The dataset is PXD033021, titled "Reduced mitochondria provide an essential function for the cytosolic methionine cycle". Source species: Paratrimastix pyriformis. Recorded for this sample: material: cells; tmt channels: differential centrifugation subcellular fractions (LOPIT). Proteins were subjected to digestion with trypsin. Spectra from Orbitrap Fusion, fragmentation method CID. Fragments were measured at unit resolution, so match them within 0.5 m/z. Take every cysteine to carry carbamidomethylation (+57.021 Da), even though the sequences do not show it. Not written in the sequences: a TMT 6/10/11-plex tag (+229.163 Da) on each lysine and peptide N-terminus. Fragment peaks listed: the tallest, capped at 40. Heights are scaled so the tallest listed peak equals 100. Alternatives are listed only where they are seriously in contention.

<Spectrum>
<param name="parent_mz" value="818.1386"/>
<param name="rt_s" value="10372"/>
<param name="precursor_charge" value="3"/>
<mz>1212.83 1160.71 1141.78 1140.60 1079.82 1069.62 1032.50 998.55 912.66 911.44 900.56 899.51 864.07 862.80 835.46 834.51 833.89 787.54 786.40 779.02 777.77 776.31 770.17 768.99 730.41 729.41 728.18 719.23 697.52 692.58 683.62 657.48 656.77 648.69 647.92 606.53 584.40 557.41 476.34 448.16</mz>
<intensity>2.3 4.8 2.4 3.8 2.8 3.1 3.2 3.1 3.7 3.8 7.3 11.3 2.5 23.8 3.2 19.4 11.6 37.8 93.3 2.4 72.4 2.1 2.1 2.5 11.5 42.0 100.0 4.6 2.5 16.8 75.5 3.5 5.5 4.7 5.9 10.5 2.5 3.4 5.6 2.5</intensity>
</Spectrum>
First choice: QLLLDVTQATAAVLGPELQSR
Match probability: 90%
Modifications: only the fixed ones
Calculated monoisotopic mass: 2451.3900 Da
Protein match: 3'-5' exonuclease domain-containing protein (PAPYR_2681, A0ABQ8UNW7)
Protein positions: 2097-2117
Protein's organism: Paratrimastix pyriformis
Ion assignments:
b3 584.40
b9^2+ 606.53
b11-H2O^2+ 683.62
b11^2+ 692.58
b4 697.52
b12^2+ 728.18
y6 729.41
y6 M+1 730.41
b13^2+ 777.77
y7 786.40
y7 M+1 787.54
b14^2+ 833.89
b15^2+ 862.80
y8 899.51
y8 M+1 900.56
y9 998.55
y10 1069.62